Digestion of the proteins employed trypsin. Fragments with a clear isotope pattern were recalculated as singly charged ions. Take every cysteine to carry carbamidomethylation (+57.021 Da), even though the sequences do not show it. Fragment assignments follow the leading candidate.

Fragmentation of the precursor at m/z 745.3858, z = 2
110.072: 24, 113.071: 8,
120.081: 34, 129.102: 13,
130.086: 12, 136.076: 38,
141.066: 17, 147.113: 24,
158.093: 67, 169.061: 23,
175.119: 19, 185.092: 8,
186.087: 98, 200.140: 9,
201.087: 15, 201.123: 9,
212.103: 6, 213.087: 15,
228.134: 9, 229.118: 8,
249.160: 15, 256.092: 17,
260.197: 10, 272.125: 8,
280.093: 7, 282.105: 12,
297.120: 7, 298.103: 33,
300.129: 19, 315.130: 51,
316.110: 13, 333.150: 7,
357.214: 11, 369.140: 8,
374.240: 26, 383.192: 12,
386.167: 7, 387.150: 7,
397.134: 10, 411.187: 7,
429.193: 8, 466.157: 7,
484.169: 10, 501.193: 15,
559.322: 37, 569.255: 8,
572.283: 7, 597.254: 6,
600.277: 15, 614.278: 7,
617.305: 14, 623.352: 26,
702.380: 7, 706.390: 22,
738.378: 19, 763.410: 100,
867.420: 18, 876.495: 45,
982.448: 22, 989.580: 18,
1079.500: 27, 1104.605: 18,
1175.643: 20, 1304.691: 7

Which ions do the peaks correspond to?
147.113,y1
260.197,y2
374.240,y3
559.322,y5
706.390,y6
763.410,y7
876.495,y8
989.580,y9
1104.605,y10
1175.643,y11
1304.691,y12
186.087,b2
315.130,b3
386.167,b4
501.193,b5
614.278,b6
129.102,y1-H2O
130.086,y1-NH3
357.214,y3-NH3
169.061,b2-NH3
297.120,b3-H2O
298.103,b3-NH3
369.140,b4-NH3
484.169,b5-NH3
597.254,b6-NH3
158.093,a2
200.140,int(NI-CO)
201.087,int(AE)
201.123,int(DL-CO)
228.134,int(NI)
229.118,int(DL)
272.125,int(AEA)
300.129,int(GQN)
387.150,int(AEAD)
120.081,F immonium

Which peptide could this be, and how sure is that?
NAEADLLGFGQNIK
P(correct): 0.99

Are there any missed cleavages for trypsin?
No, none.

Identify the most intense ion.
m/z 763.410: y7, the last 7 residues (GFGQNIK), charge 1+.

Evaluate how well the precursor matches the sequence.
The error is -0.1 ppm relative to the theoretical m/z of 745.3859.

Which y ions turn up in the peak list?
y1, y2, y3, y5, y6, y7, y8, y9, y10, y11 and y12.